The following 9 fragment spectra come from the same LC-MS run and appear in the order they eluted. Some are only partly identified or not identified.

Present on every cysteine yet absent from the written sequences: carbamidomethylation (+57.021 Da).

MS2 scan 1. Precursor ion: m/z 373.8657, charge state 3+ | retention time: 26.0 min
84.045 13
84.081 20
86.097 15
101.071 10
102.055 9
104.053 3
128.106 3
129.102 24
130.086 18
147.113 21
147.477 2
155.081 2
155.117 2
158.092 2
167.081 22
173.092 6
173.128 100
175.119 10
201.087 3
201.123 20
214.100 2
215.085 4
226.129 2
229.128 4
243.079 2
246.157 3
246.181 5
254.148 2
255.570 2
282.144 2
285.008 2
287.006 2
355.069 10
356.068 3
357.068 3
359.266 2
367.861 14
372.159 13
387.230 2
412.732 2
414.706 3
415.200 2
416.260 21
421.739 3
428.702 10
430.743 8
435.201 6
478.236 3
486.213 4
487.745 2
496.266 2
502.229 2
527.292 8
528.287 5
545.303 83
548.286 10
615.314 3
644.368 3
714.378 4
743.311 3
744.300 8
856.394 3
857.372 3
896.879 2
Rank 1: QMSREELVK (near certain)
Mass error: -0.1 ppm | Explained intensity: 38% | Precursor neutral mass: 1118.575 Da
Peak identities:
y_1 +K 147.113
y_2 +V 246.181
y_3 +L 359.266
y_6++ +REE 387.230
y_7++ +S 430.743
y_8++ +M 496.266
y_1-H2O 129.102
y_1-NH3 130.086
y_7-H2O++ 421.739
y_8-NH3++ 487.745
b_2-NH3 243.079
b_4-NH3 486.213
b_6-H2O 743.311
b_6-NH3 744.300
b_6-H2O++ 372.159
b_7-H2O 856.394
b_7-NH3 857.372
b_7-H2O++ 428.702
b_8-H2O++ 478.236
a_1 101.071
p-H2O+++ 367.861
int. SREE 502.229
imm. E-H2O 84.045
imm. K-NH3 84.081
imm. L/I 86.097
imm. E 102.055
imm. M 104.053

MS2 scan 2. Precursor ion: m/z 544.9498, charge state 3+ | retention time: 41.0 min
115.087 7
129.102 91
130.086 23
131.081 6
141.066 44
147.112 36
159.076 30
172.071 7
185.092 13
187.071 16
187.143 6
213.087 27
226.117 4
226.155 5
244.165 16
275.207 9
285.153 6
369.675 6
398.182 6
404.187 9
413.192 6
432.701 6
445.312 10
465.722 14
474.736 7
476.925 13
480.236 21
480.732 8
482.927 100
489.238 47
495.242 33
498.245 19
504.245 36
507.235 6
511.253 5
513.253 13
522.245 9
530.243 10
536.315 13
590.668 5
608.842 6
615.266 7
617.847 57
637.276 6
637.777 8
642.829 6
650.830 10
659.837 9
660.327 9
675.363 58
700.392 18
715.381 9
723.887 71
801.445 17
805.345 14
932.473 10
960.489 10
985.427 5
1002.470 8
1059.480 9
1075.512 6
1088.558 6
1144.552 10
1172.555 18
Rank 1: ADPDYGNRVAEGLKK (near certain)
Mass error: +0.5 ppm | Explained intensity: 47% | Precursor neutral mass: 1631.828 Da
Peak identities:
y_1 +K 147.112
y_2 +K 275.207
y_4 +GL 445.312
y_10++ 536.315
y_11++ +Y 617.847
y_12++ +D 675.363
y_13++ +P 723.887
y_13+++ 482.927
b_2 +AD 187.071
b_10 1059.480
b_10++ 530.243
y_1-H2O 129.102
y_1-NH3 130.086
y_11-H2O++ 608.842
a_2 159.076

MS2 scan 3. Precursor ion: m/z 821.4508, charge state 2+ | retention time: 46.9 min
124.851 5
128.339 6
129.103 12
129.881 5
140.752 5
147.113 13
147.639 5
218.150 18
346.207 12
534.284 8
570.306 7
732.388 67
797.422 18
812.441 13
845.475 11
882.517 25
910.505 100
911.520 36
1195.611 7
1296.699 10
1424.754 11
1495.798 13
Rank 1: ARAAAENIIPTSTGAAK (very likely)
Mass error: +1.5 ppm | Explained intensity: 83% | Precursor neutral mass: 1640.887 Da
Peak identities:
y_1 +K 147.113
y_2 +A 218.150
y_4 +GA 346.207
y_6 +ST 534.284
y_8 +PT 732.388
y_9 +I 845.475
b_6 570.306
b_8 +NI 797.422
b_9 +I 910.505
b_13 1296.699
b_15 +GA 1424.754
b_16 +A 1495.798
y_1-H2O 129.103
a_9 882.517
p-H2O++ 812.441

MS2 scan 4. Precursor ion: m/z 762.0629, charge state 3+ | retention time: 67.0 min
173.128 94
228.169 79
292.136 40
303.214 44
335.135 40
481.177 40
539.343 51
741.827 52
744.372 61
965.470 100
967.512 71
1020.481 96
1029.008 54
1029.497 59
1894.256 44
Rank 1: VKQNGYLTYSYDELAHVRK (toss-up)
Precursor neutral mass: 2283.167 Da
Peak identities:
y_2 +RK 303.214
y_4 +HV 539.343
y_17++ 1029.008
b_2 +VK 228.169
y_17-NH3++ 1020.481
int. NGY 335.135

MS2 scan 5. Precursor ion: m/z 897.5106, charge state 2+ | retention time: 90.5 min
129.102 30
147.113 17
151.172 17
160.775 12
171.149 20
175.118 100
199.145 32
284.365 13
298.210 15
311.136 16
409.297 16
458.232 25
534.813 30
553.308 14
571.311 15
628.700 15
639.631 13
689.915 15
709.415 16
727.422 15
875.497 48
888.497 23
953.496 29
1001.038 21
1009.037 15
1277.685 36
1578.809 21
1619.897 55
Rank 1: VVVTTPELLDRIPADR (very likely)
Mass error: +1.1 ppm | Explained intensity: 57% | Precursor neutral mass: 1793.007 Da
Peak identities:
y_1 +R 175.118
y_4 +PAD 458.232
y_5 +I 571.311
y_6 +R 727.422
y_9++ +LLD 534.813
b_2 +VV 199.145
b_3 +V 298.210
b_15 1619.897
y_5-H2O 553.308
y_6-H2O 709.415
y_11-NH3 1277.685
a_2 171.149
p-H2O++ 888.497

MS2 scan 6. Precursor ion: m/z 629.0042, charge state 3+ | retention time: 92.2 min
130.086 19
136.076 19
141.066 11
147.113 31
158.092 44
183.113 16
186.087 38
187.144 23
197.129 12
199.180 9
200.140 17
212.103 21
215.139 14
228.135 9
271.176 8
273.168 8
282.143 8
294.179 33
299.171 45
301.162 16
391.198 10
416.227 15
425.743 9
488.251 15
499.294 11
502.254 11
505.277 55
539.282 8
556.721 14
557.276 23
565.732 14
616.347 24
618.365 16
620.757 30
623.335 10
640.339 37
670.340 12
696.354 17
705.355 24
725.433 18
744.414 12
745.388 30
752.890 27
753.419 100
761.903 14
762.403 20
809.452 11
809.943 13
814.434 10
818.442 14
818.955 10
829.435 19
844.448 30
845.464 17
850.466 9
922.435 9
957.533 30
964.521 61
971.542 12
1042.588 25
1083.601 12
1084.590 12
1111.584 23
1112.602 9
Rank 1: QVTLDENKLVESLSGPR (very likely)
Mass error: -2.4 ppm | Explained intensity: 19% | Precursor neutral mass: 1883.991 Da
Peak identities:
y_4 416.227
y_6 +SL 616.347
y_7 +E 745.388
y_8 +V 844.448
y_9 +L 957.533
y_15++ 829.435
b_2 +QV 228.135
y_1-NH3 158.092
b_5-H2O 539.282
b_12-NH3++ 670.340
a_2 200.140
p-NH3+++ 623.335

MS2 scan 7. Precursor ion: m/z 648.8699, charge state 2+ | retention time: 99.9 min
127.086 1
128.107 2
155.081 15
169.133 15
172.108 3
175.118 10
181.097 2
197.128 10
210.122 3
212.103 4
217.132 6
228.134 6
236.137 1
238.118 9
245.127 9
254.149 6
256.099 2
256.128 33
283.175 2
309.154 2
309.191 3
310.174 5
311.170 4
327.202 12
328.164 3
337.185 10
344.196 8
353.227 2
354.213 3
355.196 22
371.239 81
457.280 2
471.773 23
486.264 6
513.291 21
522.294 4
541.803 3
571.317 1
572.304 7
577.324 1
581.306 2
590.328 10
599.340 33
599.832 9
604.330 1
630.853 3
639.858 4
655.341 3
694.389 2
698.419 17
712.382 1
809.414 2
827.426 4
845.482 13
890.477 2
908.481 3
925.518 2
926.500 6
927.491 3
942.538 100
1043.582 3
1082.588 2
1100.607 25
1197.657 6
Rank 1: VPGTPFVLDPVR (near certain)
Mass error: +1.1 ppm | Explained intensity: 83% | Precursor neutral mass: 1295.725 Da
Peak identities:
y_1 +R 175.118
y_3 +PV 371.239
y_4 +D 486.264
y_6 +VL 698.419
y_7 +F 845.482
y_8 +P 942.538
y_8++ 471.773
y_9 +T 1043.582
y_9++ 522.294
y_10 +G 1100.607
y_11 +P 1197.657
b_2 +VP 197.128
b_3 +G 254.149
b_4 +T 355.196
b_9 926.500
y_3-H2O 353.227
y_3-NH3 354.213
y_8-NH3 925.518
y_9-H2O++ 513.291
y_10-H2O 1082.588
y_10-H2O++ 541.803
y_11-H2O++ 590.328
b_3-H2O 236.137
b_4-H2O 337.185
b_6-H2O 581.306
b_9-H2O 908.481
a_2 169.133
a_4 327.202
p-H2O++ 639.858
int. PG-CO 127.086
int. PG 155.081
int. PF-CO 217.132
int. PGT-H2O 238.118
int. PF 245.127
int. PGT 256.128
int. PFV 344.196
int. PFVL 457.280
int. PFVLD 572.304

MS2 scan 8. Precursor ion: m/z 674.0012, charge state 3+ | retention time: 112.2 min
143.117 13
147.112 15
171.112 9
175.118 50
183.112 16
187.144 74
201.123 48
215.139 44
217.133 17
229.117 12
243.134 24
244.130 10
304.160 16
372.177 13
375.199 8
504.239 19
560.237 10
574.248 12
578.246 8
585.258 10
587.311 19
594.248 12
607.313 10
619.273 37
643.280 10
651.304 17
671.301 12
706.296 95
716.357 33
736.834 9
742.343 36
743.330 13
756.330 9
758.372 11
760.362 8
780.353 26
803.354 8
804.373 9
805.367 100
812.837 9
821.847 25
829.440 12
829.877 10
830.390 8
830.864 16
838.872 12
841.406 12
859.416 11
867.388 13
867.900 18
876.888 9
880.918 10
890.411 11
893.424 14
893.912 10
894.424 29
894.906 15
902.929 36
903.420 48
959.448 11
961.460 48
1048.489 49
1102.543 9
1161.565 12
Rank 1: IEEMAVSVLSGVVSDEAER (near certain)
Mass error: -0.6 ppm | Explained intensity: 51% | Precursor neutral mass: 2018.982 Da
Peak identities:
y_1 +R 175.118
y_2 +E 304.160
y_3 +A 375.199
y_4 +E 504.239
y_5 +D 619.273
y_6 +S 706.296
y_7 +V 805.367
y_9 +GV 961.460
y_10 +S 1048.489
y_11 +L 1161.565
b_2 +IE 243.134
b_3 +E 372.177
b_5 +MA 574.248
b_7 +VS 760.362
b_8 +V 859.416
y_17-NH3++ 880.918
b_7-H2O 742.343
b_8-H2O 841.406
a_2 215.139
int. AV-CO 143.117
int. AV 171.112
int. LS-H2O 183.112
int. LS 201.123
int. SGV 244.130

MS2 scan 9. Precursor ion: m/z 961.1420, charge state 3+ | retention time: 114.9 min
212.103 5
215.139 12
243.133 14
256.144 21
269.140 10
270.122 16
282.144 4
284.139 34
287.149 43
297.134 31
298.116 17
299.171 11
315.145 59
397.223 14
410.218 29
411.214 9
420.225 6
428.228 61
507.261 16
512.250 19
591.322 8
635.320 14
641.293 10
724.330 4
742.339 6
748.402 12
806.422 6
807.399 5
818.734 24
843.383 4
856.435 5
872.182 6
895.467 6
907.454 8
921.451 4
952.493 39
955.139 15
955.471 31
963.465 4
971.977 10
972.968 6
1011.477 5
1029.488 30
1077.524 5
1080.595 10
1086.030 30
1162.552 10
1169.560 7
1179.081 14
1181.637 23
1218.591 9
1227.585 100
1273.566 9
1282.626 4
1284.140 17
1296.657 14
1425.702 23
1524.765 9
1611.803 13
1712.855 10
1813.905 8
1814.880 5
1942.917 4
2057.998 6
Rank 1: QWLPWLDETTSVEDTKGFIQSCLK (near certain)
Mass error: +1.3 ppm | Explained intensity: 84% | Precursor neutral mass: 2880.404 Da
Peak identities:
y_3 +CLK 420.225
y_4 +S 507.261
y_5 +Q 635.320
y_6 +I 748.402
y_7 +F 895.467
y_8 +G 952.493
y_9 +K 1080.595
y_10 +T 1181.637
y_10++ 591.322
y_11 +D 1296.657
y_12 +E 1425.702
y_13 +V 1524.765
y_14 +S 1611.803
y_15 +T 1712.855
y_16 +T 1813.905
y_16++ 907.454
y_17++ +E 971.977
y_18++ +D 1029.488
y_19++ +L 1086.030
y_20++ +W 1179.081
y_21++ +P 1227.585
y_21+++ 818.734
y_22++ +L 1284.140
b_2 +QW 315.145
b_3 +L 428.228
b_9 1169.560
y_17-NH3++ 963.465
y_19-NH3++ 1077.524
y_21-H2O++ 1218.591
b_2-H2O 297.134
b_2-NH3 298.116
b_3-H2O 410.218
b_7-H2O 921.451
a_2 287.149
p-H2O+++ 955.139
p-NH3+++ 955.471
int. PW-CO 256.144
int. PW 284.139
int. WLP 397.223
int. PWLD 512.250
int. PWLDE 641.293
int. PWLDET 742.339

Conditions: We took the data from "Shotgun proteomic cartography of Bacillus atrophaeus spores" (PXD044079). The sample was prepared from Bacillus atrophaeus ATCC 9372. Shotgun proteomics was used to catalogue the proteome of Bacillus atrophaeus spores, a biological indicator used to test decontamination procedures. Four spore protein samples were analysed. Spore proteins briefly migrated on SDS-PAGE, excised as a single band, trypsin digested, and analysed by LC-MS/MS on a Q Exactive HF. Recorded for this sample: strain: ATCC 9372; material: spores; extract: SDS-PAGE single band, trypsin digest. Digestion was done with trypsin. Instrument = Q Exactive HF.